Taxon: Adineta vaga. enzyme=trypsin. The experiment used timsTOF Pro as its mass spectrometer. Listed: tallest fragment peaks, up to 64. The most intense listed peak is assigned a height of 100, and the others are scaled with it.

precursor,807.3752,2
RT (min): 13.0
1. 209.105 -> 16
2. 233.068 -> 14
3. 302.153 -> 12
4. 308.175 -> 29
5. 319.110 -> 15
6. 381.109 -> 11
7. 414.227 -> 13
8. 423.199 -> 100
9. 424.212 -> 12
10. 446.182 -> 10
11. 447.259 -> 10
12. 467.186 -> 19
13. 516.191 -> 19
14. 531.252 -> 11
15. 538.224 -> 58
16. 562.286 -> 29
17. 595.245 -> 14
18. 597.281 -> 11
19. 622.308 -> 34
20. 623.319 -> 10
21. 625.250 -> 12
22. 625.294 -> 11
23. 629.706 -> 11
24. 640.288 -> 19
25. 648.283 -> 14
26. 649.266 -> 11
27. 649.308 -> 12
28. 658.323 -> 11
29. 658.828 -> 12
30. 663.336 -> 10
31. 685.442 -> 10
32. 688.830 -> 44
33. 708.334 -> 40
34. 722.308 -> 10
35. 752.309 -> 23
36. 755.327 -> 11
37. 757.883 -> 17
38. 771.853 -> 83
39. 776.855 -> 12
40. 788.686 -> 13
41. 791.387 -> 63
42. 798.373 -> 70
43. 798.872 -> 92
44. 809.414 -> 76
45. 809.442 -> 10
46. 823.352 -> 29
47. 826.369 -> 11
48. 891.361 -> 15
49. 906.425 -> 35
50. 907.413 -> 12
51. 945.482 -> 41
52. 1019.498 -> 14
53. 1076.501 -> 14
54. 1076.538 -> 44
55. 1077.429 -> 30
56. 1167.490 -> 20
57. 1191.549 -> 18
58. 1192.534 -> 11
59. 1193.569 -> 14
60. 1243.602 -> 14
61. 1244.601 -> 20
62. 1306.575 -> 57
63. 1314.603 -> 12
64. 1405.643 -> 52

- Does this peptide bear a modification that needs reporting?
  Yes. What should be reported: deamidation on N5.

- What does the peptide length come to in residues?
  Peptide length = 15 residues.

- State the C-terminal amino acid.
  Lysine [K].

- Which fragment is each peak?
  y4+ 447.26, y5+ 562.29, y6+ 663.34, y7+ 791.39, y8+ 906.43, y9+ 1019.50, y10+ 1076.54, y11+ 1191.55, y12+ 1306.58, y13+ 1405.64, y14++ 771.85, b2+ 209.11, b3+ 308.18, b4+ 423.20, b5+ 538.22, b6+ 595.25, b7+ 708.33, b8+ 823.35, b11+ 1167.49, b12++ 648.28, precursor-H2O++ 798.37, precursor-NH3++ 798.87, internal HVDN[+0.9840] 467.19

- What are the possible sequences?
  1) AHVDN[+0.9840]GIDQTDQTAK [high, 99%]

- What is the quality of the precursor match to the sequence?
  Compared with the calculated m/z (807.3737), the error amounts to +1.8 ppm.

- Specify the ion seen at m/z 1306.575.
  mz=1306.575; ion=y12+; description=the last 12 residues (DNGIDQTDQTAK), charge 1+